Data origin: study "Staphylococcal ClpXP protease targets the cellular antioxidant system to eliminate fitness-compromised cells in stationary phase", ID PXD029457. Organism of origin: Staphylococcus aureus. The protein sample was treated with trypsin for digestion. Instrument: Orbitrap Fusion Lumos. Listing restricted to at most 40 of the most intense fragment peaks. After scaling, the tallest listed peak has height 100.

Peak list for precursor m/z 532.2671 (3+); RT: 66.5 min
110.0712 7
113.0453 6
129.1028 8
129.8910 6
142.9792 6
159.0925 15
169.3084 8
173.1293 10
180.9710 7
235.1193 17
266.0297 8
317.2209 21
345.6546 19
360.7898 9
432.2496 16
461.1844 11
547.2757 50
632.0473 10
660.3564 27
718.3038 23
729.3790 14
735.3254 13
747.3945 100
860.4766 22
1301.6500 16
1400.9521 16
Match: QDPHAWLSLDN[Deamidated]GIK
Estimated confidence: 90%
Precursor error: +0.5 ppm
Explained intensity: 74%
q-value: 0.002
Peak assignments: 747.3945: y7, 547.2757: y5, 660.3564: y6, 718.3038: b6-NH3, 860.4766: y8, 317.2209: y3, 235.1193: internal PH, 432.2496: y4, 159.0925: immonium W, 729.3790: y7-H2O, 735.3254: b6, 461.1844: b4-NH3, 129.1028: y1-H2O, 110.0712: immonium H